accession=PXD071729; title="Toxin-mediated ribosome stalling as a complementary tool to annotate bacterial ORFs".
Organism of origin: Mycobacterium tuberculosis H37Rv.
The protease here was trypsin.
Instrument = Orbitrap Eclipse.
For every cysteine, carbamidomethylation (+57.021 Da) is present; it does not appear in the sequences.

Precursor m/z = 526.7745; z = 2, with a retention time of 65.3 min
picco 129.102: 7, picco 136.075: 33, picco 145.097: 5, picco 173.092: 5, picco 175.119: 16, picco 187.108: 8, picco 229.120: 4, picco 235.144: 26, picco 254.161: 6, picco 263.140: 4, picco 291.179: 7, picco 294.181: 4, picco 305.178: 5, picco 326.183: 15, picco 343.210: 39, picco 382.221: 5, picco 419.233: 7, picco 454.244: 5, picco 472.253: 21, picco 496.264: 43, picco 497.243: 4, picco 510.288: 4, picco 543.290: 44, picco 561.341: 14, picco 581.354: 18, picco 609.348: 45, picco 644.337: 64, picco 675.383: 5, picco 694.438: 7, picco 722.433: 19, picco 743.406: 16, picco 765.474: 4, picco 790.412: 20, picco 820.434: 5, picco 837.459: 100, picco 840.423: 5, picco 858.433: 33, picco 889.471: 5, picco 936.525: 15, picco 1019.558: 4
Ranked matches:
  YVDNPGLFK, very high
PTMs: none; Calculated monoisotopic mass: 1051.5338 Da; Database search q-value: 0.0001; Protein: Esterase LipQ (lipQ, I6Y9F7); Protein positions: 313-321; Organism: Mycobacterium tuberculosis; Stretches of unproven order: P5-L7, F8-K9
Marked peaks: imm(Y) = 136.075 | a2 = 235.144 | y7 = 790.412 | y5 = 561.341 | y1-H2O = 129.102 | y8 = 889.471 | y6 = 675.383 | y2 = 294.181 | b2 = 263.140
Likely interfering peptide: RPQNLLDVTAEPAR/3 at m/z 527.29, with y1 = 175.119 | b2 = 254.161 | y3 = 343.210 | b3 = 382.221 | y4 = 472.253 | b4 = 496.264 | y5 = 543.290 | b5 = 609.348 | y6 = 644.337 | b6 = 722.433 | y7 = 743.406 | b7 = 837.459 | y8 = 858.433 | b8 = 936.525